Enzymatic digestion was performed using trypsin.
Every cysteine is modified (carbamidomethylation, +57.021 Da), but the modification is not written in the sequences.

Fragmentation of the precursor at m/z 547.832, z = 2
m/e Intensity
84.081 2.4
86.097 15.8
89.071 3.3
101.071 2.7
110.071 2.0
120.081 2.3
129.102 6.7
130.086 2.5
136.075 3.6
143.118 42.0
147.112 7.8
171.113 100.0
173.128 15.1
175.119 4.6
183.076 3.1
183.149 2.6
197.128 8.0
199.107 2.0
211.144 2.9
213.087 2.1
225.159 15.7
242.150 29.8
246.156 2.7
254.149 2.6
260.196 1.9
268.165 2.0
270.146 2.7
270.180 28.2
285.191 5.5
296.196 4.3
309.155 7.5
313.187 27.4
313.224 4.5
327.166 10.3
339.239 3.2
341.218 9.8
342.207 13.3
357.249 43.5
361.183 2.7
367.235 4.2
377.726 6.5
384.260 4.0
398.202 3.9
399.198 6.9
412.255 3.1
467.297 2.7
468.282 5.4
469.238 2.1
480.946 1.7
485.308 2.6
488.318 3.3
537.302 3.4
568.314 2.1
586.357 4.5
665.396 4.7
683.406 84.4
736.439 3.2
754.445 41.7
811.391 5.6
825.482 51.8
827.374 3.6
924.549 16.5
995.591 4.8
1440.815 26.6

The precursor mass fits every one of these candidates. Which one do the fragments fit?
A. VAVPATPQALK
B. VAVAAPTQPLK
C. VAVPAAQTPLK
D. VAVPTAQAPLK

B

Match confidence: 99%
Peaks accounted for:
- Imm-K-NH3, 84.08
- Imm-L/I, 86.10
- Imm-Q, 101.07
- y(1)-H2O, 129.10
- y(1)-NH3, 130.09
- a(2), 143.12
- y(1), 147.11
- b(2), 171.11
- internal PL-CO, 183.15
- internal PT, 199.11
- internal PL, 211.14
- internal AVA, 242.15
- y(2), 260.20
- internal APT, 270.15
- b(3), 270.18
- internal PTQ-H2O, 309.16
- internal AVAA, 313.19
- a(4), 313.22
- internal PTQ, 327.17
- y(3)-H2O, 339.24
- b(4), 341.22
- y(6)++, 342.21
- y(3), 357.25
- y(7)++, 377.73
- a(5), 384.26
- internal APTQ, 398.20
- b(5), 412.26
- y(4)-H2O, 467.30
- y(4)-NH3, 468.28
- y(4), 485.31
- internal PTQPL, 537.30
- y(5), 586.36
- y(6)-H2O, 665.40
- y(6), 683.41
- y(7)-H2O, 736.44
- y(7), 754.45
- y(8), 825.48
- y(9), 924.55
- y(10), 995.59